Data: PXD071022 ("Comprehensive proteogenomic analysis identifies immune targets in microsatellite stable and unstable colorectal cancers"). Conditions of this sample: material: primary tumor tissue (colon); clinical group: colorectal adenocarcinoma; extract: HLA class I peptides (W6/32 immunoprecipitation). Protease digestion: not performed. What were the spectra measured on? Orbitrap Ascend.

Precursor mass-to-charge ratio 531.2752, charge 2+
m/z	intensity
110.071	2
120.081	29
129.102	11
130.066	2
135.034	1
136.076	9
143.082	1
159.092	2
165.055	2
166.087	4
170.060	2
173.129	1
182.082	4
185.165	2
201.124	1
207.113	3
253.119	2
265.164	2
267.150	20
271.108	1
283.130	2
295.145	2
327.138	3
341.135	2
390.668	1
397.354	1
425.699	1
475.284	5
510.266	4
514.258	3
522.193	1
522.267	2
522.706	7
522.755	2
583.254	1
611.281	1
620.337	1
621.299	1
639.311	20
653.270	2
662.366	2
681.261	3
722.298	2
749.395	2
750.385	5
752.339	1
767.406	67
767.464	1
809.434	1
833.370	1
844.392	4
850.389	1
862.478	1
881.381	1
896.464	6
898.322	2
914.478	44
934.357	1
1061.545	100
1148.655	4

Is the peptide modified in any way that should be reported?
None.

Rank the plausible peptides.
- FFKERTSF (prob. 99%)

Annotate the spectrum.
166.087 → y1
253.119 → y2
510.266 → y4
639.311 → y5
767.406 → y6
914.478 → y7
295.145 → b2
809.434 → b6
896.464 → b7
621.299 → y5-H2O
749.395 → y6-H2O
750.385 → y6-NH3
267.150 → a2
522.267 → prec-H2O++
1061.545 → prec
120.081 → immonium F

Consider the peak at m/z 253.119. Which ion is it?
m/z 253.119, ion y2, the last 2 residues (SF), charge 1+.

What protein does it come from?
Phospholipid phosphatase 1 (PLPP1, O14494), residues 249 to 256.